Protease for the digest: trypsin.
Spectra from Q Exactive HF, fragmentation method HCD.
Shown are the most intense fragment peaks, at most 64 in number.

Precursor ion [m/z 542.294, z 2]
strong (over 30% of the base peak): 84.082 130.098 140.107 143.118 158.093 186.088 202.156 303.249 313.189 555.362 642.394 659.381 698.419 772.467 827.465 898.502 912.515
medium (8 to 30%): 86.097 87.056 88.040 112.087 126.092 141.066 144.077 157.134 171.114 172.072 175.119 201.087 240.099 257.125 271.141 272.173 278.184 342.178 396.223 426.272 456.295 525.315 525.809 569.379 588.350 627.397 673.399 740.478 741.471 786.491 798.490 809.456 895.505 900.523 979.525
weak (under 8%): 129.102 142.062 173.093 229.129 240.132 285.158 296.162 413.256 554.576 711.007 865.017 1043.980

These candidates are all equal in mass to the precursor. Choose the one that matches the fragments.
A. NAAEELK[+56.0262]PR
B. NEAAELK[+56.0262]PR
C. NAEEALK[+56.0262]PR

Answer: A, NAAEELK[+56.0262]PR. Per candidate, the matched b and y ions number 9 for A, 5 for B and 6 for C.

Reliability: 0.90
Peak labels: 86.097 is Imm-L/I, 87.056 is a1, 112.087 is Imm-R-NH3, 158.093 is a2, 175.119 is y1, 186.088 is b2, 229.129 is a3, 240.099 is b3-NH3, 257.125 is b3, 272.173 is y2, 456.295 is y3, 569.379 is y4, 698.419 is y5, 809.456 is y6-H2O, 827.465 is y6, 898.502 is y7